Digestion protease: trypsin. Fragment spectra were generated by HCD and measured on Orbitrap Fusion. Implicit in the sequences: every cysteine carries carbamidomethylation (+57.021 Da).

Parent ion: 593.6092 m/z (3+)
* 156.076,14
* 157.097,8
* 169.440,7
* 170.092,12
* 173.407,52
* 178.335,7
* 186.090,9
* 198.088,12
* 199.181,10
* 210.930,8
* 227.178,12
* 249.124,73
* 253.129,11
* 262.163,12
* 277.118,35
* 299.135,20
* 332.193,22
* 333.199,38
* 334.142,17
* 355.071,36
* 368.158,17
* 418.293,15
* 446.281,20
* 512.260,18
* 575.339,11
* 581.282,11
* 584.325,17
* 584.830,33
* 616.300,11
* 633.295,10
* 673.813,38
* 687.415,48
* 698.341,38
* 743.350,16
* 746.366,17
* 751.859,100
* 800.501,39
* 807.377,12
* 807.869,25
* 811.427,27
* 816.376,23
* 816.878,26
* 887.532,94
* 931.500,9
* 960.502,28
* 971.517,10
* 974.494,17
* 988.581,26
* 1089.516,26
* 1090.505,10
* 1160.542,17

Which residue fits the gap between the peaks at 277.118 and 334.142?
That is a gap of 57.024, so it matches glycine (G) (residue mass 57.021).

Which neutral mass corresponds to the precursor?
1777.806 Da, the result of (m/z minus 1.00728) times 3.

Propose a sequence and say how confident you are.
  FEGVDAADYLWNNKH 99%

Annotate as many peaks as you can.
{"156.076": "y1 +H", "512.260": "y4 +NNK", "698.341": "y5 +W", "811.427": "y6 +L", "974.494": "y7 +Y", "1089.516": "y8 +D", "616.300": "y10++ +AA", "673.813": "y11++ +D", "751.859": "y13++ +GV", "816.376": "y14++ +E", "277.118": "b2 +FE", "334.142": "b3 +G", "743.350": "y13-NH3++", "807.377": "y14-H2O++", "807.869": "y14-NH3++", "249.124": "a2", "157.097": "int GV", "816.878": "y14++ isotope"}

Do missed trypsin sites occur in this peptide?
The sequence shows 1: after K14.

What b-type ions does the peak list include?
b2 and b3.

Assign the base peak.
m/z 751.859: y13++, the last 13 residues (GVDAADYLWNNKH), charge 2+.